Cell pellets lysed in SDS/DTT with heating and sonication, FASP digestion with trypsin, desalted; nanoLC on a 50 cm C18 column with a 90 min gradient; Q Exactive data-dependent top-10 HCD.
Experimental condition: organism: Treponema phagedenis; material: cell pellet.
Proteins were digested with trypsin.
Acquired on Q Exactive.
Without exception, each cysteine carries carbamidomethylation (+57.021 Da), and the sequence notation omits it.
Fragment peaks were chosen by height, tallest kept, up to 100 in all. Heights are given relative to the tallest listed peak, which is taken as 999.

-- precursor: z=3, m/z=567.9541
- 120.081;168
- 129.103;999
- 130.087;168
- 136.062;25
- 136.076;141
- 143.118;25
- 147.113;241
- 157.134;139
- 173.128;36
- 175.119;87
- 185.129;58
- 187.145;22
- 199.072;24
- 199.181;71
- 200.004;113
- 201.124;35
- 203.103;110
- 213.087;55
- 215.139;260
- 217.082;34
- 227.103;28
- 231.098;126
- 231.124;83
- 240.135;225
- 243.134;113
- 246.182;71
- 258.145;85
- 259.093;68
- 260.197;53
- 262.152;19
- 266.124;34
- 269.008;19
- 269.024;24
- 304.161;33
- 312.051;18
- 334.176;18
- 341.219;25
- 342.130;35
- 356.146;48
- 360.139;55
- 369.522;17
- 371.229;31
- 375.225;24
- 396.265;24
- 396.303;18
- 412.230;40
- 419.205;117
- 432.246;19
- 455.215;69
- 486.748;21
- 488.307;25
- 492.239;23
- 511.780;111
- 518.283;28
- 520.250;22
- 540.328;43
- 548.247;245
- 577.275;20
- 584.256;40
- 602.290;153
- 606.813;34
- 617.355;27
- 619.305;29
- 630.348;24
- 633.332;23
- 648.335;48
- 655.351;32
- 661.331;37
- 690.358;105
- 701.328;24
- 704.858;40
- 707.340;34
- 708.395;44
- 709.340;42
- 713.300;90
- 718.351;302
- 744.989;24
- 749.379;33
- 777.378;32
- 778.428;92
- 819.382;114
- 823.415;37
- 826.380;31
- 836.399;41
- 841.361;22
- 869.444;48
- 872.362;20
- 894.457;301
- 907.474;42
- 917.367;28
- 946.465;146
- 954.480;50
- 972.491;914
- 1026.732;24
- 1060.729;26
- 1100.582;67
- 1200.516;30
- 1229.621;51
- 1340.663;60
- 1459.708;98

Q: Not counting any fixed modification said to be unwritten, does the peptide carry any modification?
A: Negative.

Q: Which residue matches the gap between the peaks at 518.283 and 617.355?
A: A difference of 99.072 is observed; it matches valine (V), residue mass 99.068.

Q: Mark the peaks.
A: 147.113 y1; 260.197 y2; 518.283 y4; 617.355 y5; 972.491 y8; 486.748 y8^2; 1100.582 y9; 1229.621 y10; 1459.708 y12; 243.134 b2; 129.103 y1-H2O; 130.087 y1-NH3; 371.229 y3-H2O; 954.480 y8-H2O; 1340.663 y11-H2O; 455.215 b4-H2O; 584.256 b5-H2O; 215.139 a2; 342.130 ETE-H2O internal; 356.146 PEE internal; 360.139 ETE internal; 713.300 PEEVEE internal

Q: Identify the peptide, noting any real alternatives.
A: IETEEKPEEVEELK
Estimated confidence: very strong, 99%
Looks chimeric with: RFDELGLDVDKHQK (3+), giving 412.230 y3; 419.205 b3; 540.328 y4; 548.247 b4; 655.351 y5; 661.331 b5; 718.351 b6; 869.444 y7; 946.465 b8